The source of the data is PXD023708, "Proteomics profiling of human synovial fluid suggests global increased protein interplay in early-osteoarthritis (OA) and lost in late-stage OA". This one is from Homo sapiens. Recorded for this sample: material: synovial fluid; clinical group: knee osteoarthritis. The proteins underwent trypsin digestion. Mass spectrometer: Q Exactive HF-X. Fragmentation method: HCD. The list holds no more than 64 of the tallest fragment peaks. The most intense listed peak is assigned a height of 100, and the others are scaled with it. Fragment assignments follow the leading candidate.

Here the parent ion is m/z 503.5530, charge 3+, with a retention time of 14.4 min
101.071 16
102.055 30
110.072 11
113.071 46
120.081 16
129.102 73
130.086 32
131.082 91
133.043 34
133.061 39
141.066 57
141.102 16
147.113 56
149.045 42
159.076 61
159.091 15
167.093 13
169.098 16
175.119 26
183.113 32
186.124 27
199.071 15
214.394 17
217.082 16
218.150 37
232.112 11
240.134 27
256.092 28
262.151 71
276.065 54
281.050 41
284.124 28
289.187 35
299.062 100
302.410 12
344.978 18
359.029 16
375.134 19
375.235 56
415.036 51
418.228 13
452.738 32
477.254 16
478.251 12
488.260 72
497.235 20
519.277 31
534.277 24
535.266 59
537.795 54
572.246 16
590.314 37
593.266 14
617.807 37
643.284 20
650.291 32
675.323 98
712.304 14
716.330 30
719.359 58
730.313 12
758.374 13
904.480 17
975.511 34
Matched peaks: 131.08 -> a1, 262.15 -> y2, 159.08 -> b1, 535.27 -> y4, 375.24 -> y3, 133.04 -> imm. C(cam), 650.29 -> y5, 102.06 -> imm. E, 175.12 -> y1, 643.28 -> b5, 572.25 -> b4, 120.08 -> imm. F, 712.30 -> b6-H2O, 730.31 -> b6, 110.07 -> imm. H
Interpretation: (cam)-TFHEASEDC(cam)ISR
Conf.: about even, 50%
Lower-ranked matches: TFH(cam)EASEDC(cam)ISR (less likely, 35%); TFHE(cam)ASEDC(cam)ISR (less likely, 5%)
Localization is not certain.
Observed mass: 1507.637 Da